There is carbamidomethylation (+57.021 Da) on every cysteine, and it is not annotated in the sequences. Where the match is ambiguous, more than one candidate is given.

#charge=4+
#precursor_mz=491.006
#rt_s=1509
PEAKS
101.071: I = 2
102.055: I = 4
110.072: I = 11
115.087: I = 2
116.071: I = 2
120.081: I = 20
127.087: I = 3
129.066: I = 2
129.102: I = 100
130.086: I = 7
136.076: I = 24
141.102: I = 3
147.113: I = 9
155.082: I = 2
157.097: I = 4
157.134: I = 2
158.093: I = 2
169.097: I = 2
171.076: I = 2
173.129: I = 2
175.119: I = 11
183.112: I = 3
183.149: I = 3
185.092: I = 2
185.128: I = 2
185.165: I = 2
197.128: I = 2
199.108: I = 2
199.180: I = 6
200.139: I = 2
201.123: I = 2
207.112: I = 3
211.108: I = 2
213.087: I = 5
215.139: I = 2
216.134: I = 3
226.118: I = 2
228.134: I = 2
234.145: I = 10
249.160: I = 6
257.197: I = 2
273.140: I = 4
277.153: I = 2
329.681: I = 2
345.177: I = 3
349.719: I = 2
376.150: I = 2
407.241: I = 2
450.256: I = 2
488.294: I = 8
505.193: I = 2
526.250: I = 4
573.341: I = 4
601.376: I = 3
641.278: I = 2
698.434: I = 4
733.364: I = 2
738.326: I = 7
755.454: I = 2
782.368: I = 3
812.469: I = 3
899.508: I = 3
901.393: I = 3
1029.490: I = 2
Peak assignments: y1 (147.113), y2 (234.145), y4 (526.250), y5 (641.278), y6 (738.326), y7 (901.393), y8 (1029.490), y13^2+ (782.368), y1-H2O (129.102), y1-NH3 (130.086), y2-H2O (216.134), y3-H2O (345.177), b3-H2O^2+ (141.102), b6-NH3^2+ (277.153), int. YPD (376.150), int. PDYE (505.193), E immonium (102.055), F immonium (120.081), Y immonium (136.076)
Sequence: LKGVGDSFKKYPDYESK - confident, 99%
Chemical formula: C90H137N21O28
Monoisotopic mass: 1959.9942 Da
Explained intensity: 61%
Bonds covered: 8 of 16
Protein's organism: Homo sapiens
Observed mass: 1959.995 Da
Stretches of unproven order: L1-V4, G5-K9, Y14-E15

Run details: Sample species: Homo sapiens. Recorded for this sample: strain: HUVEC (primary human umbilical vein endothelial cells); material: endothelial cells; treatment: interleukin 1-beta; extract: cytoplasmic fraction; method: Q Exactive, data-dependent acquisition, label-free. enzyme=trypsin. Method used for fragmentation: HCD.